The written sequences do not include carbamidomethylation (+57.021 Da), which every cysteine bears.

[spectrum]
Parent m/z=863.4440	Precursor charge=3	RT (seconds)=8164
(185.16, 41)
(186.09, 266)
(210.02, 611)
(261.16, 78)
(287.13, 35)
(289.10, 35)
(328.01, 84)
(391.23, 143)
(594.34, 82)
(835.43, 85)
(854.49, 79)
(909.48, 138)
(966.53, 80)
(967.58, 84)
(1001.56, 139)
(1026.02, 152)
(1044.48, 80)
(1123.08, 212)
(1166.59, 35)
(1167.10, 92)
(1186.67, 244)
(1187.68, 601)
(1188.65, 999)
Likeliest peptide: GGAASGGEALNTGMGAVPLKGTPYAVNK
Probability: 90%
PTMs: none
Error: +1.4 ppm
Bond coverage: 7 of 27
Taxon: Pseudomonas putida
Observed mass: 2587.310 Da
Order not fixed by the main ion series: G1-A3, G6-E8, A9-L10, N11-V17, P18-V26, N27-K28
Labelled peaks:
* 261.16 = y2
* 1187.68 = y11
* 594.34 = y11++
* 909.48 = y18++
* 1001.56 = y20++
* 1123.08 = y23++
* 1166.59 = y24++
* 186.09 = b3
* 287.13 = internal GAAS
* 1167.10 = y24++ M+1

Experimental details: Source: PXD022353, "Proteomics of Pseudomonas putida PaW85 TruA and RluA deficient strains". Source organism: Pseudomonas putida KT2440. Cleavage enzyme: trypsin. Measured on LTQ Orbitrap XL.